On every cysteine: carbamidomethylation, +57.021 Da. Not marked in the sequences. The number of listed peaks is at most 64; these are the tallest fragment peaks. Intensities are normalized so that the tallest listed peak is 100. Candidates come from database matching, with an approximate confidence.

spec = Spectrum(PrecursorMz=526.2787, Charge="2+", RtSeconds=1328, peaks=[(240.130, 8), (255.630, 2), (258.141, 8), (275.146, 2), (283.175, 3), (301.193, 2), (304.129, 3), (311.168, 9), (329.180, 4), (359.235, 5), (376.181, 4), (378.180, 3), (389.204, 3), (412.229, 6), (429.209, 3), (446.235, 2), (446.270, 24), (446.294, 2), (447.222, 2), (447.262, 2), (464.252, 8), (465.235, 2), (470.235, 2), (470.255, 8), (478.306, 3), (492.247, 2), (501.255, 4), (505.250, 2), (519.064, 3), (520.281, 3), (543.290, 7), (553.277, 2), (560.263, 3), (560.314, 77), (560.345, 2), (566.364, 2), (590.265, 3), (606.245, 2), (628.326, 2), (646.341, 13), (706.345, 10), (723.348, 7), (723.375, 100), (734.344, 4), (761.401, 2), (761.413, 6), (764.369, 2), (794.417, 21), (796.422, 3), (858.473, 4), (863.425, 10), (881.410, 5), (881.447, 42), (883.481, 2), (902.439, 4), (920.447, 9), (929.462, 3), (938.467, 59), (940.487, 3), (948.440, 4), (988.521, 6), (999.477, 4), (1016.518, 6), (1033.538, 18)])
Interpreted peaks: y3 359.235 | y4 446.270 | y5 560.314 | y6 723.375 | y7 794.417 | y8 881.447 | y9 938.467 | b3 258.141 | b4 329.180 | b5 492.247 | b8 764.369 | y5-NH3 543.290 | y6-NH3 706.345 | y7-NH3++ 389.204 | y8-H2O 863.425 | y9-H2O 920.447 | b3-H2O 240.130 | b4-H2O 311.168 | a5 464.252
Likeliest peptide: LGSAYNSALR
Match confidence: very high, 99%
Lower-ranked matches: n/a
Mods: none
Calculated mass: 1050.5458 Da
Precursor error: -2.8 ppm
Explained intensity: 70%
Protein: Phosphatidylglycerophosphate synthase (CCNA_01217, A0A0H3C8X4)
Location: 121-130
Protein's organism: Caulobacter vibrioides
Precursor neutral mass: 1050.543 Da
Order taken from the database: L9-R10

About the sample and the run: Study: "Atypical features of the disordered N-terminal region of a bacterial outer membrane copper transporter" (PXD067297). Species: Caulobacter vibrioides NA1000. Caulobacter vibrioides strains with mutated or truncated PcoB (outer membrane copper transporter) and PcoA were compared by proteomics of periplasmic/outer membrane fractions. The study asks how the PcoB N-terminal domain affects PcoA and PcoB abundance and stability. Conditions of this sample: strain: NA1000; medium: PYE. Digestion protease: trypsin. Run on timsTOF Pro.